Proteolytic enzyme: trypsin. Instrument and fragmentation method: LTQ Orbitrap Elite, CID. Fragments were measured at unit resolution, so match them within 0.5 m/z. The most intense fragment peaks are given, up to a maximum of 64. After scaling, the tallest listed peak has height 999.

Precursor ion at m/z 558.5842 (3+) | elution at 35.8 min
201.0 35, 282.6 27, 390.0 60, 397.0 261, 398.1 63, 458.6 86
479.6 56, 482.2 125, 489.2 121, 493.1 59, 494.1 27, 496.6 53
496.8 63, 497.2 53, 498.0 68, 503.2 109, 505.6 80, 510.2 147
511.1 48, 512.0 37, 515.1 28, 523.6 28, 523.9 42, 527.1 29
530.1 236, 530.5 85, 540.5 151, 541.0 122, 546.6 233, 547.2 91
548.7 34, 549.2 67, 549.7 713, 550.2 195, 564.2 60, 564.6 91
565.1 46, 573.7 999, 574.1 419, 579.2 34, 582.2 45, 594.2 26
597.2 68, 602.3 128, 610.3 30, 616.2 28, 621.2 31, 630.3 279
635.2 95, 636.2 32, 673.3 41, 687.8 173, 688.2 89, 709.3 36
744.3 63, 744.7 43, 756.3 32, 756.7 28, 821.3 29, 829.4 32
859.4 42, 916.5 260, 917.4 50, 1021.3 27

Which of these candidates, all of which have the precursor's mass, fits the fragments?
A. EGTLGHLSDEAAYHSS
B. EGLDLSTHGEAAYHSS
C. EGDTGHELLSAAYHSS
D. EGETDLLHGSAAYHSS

The answer is B, EGLDLSTHGEAAYHSS.

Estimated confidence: 0.99
Peak identities: 397.0 (b4-H2O), 398.1 (b4-H2O M+1), 493.1 (y4), 494.1 (y4 M+1), 510.2 (b5-H2O), 511.1 (b5-H2O M+1), 530.1 (y10++), 564.2 (y5), 573.7 (y11++), 630.3 (y12++), 635.2 (y6), 636.2 (y6 M+1), 687.8 (y13++), 744.3 (y14++), 821.3 (y8)